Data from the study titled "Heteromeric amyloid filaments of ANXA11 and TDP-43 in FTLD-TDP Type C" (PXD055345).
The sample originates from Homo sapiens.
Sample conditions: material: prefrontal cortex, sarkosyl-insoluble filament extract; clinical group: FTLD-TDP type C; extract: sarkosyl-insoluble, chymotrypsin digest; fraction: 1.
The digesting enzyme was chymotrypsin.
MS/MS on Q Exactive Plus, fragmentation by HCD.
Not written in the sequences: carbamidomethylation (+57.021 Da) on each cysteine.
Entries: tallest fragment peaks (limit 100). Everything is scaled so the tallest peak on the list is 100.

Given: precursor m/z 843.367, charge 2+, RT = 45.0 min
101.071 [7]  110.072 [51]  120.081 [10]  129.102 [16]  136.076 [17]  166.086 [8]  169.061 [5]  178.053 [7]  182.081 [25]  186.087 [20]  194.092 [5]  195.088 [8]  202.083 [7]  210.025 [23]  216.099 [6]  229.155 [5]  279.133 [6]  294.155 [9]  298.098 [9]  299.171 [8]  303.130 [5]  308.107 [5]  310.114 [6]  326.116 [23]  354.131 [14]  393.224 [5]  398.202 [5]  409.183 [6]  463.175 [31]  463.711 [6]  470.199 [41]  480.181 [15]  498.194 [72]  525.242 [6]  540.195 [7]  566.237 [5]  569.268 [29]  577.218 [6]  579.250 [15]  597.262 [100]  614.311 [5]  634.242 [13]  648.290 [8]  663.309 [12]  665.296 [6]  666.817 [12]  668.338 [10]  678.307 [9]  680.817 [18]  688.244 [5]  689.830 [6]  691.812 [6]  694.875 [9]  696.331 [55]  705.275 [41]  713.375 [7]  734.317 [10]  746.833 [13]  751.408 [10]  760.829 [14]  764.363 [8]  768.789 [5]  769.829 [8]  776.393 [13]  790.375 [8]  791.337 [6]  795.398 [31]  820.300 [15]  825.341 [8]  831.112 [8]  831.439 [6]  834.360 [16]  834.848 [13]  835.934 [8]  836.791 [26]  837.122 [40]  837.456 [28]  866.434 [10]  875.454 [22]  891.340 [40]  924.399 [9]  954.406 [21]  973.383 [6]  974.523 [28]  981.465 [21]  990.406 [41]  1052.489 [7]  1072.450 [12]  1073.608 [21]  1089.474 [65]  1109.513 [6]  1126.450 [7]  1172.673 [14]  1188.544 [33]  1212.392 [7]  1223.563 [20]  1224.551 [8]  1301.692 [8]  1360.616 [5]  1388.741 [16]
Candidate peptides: {"TSDGHVVVADAGNHCF": "confident, 99%"}
Modifications: only the fixed ones; Monoisotopic mass: 1684.7264 Da; Explained intensity: 61%; Backbone bonds with an ion: 13 of 15; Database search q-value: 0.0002; Protein match: Tripartite motif-containing protein 3 (TRIM3, O75382); Location: 722-737; Protein's organism: Homo sapiens; Precursor neutral mass: 1684.719 Da; Residues the ladder does not order: T1-D3
Matched peaks:
  166.086 y1 +F
  326.116 y2 +C
  463.175 y3 +H
  577.218 y4 +N
  634.242 y5 +G
  705.275 y6 +A
  820.300 y7 +D
  891.340 y8 +A
  990.406 y9 +V
  1089.474 y10 +V
  1188.544 y11 +V
  663.309 y12++ +H
  691.812 y13++ +G
  498.194 b5
  597.262 b6 +V
  696.331 b7 +V
  795.398 b8 +V
  398.202 b8++
  866.434 b9 +A
  981.465 b10 +D
  1052.489 b11 +A
  1109.513 b12 +G
  1223.563 b13 +N
  1360.616 b14 +H
  680.817 b14++
  760.829 b15++ +C
  308.107 y2-H2O
  688.244 y6-NH3
  973.383 y9-NH3
  1072.450 y10-NH3
  480.181 b5-H2O
  579.250 b6-H2O
  470.199 a5
  569.268 a6
  668.338 a7
  834.360 p-H2O++
  834.848 p-NH3++
  195.088 GH internal
  294.155 GHV internal
  298.098 HC internal
  310.114 DGH internal
  393.224 GHVV internal
  409.183 DGHV internal
  110.072 H immonium
  120.081 F immonium